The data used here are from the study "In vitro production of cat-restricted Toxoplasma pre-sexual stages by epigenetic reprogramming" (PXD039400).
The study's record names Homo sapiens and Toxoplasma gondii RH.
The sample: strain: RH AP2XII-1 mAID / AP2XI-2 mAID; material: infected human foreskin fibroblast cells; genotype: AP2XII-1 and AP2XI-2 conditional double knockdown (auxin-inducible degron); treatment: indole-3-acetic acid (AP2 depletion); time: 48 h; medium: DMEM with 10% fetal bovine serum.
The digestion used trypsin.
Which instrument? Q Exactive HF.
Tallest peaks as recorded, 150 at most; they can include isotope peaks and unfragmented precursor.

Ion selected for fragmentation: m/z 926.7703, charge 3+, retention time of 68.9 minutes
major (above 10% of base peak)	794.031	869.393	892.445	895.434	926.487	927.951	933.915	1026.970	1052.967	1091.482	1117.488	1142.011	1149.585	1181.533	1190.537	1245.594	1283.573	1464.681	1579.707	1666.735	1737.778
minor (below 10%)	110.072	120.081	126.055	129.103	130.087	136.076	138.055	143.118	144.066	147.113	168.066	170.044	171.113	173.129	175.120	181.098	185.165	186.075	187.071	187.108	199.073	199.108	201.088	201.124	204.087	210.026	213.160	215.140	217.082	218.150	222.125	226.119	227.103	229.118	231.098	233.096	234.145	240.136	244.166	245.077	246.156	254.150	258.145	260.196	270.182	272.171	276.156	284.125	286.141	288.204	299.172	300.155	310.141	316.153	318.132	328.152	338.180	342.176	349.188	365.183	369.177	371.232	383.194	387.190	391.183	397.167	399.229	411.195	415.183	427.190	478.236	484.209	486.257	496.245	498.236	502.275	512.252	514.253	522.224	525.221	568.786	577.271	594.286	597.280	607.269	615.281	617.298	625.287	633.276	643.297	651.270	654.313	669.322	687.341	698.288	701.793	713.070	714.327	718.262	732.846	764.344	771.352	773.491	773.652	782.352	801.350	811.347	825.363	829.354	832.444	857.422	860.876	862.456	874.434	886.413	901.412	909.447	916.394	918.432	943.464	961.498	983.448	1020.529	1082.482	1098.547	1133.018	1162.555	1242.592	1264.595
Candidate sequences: {"VLGEPTESVEASDAEDEKKLEMDEK": "99%"}
Mods: none; Chemical formula: C115H188N28O49S; Theoretical neutral mass: 2777.2801 Da; Mass error: +3.2 ppm; Explained intensity: 55%; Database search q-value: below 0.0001; Measured neutral mass: 2777.289 Da
Fragment matches: 129.103 -> y1-H2O | 130.087 -> y1-NH3 | 143.118 -> int LG-CO | 147.113 -> y1 | 171.113 -> int LG | 181.098 -> int PT-H2O | 185.165 -> a2 | 187.071 -> int GE | 187.108 -> int SV | 199.073 -> int ES-H2O | 199.108 -> int PT | 201.088 -> int EA | 201.124 -> int VE-CO | 213.160 -> b2 | 217.082 -> int ES | 227.103 -> int EP | 229.118 -> int VE | 231.098 -> int TE | 245.077 -> int ED | 258.145 -> y2-H2O | 270.182 -> b3 | 276.156 -> y2 | 284.125 -> int GEP | 300.155 -> int LGE | 310.141 -> int EPT-H2O | 328.152 -> int EPT | 387.190 -> int SVEA | 391.183 -> y3 | 399.229 -> b4 | 415.183 -> int PTES | 514.253 -> int PTESV | 522.224 -> y4 | 643.297 -> int PTESVE | 651.270 -> y5 | 732.846 -> y12^2 | 764.344 -> y6 | 825.363 -> y14-NH3^2 | 860.876 -> y15-NH3^2 | 869.393 -> y15^2 | 874.434 -> y7-H2O | 892.445 -> y7 | 933.915 -> y16^2 | 983.448 -> y17^2 | 1020.529 -> y8 | 1026.970 -> y18^2 | 1082.482 -> y19-H2O^2 | 1091.482 -> y19^2 | 1133.018 -> y20-H2O^2 | 1142.011 -> y20^2 | 1149.585 -> y9 | 1181.533 -> y21-H2O^2 | 1190.537 -> y21^2 | 1264.595 -> y10 | 1283.573 -> y23^2 | 1464.681 -> y12 | 1579.707 -> y13 | 1666.735 -> y14 | 1737.778 -> y15